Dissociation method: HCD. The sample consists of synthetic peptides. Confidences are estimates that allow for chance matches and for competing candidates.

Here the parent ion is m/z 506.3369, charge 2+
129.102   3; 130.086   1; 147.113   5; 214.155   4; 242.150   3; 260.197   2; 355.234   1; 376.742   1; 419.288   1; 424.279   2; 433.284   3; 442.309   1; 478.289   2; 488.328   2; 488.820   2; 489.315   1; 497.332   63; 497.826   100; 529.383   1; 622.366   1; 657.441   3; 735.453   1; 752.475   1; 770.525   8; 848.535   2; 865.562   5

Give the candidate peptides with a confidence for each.
QLLQRLLK
Certainty: confident

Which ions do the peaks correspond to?
prec-NH3 2+ = 497.83, prec-H2O 2+ = 497.33, y6 = 770.53, y1 = 147.11, b7 = 865.56, a2 = 214.16, b2 = 242.15, b7 2+ = 433.28, y1-H2O = 129.10, y5 = 657.44, b7-NH3 = 848.54, y2 = 260.20, b7-H2O 2+ = 424.28, b6 = 752.48, y7 2+ = 442.31, b6 2+ = 376.74, y4 = 529.38, y1-NH3 = 130.09, b6-NH3 = 735.45, b3 = 355.23, b5-NH3 = 622.37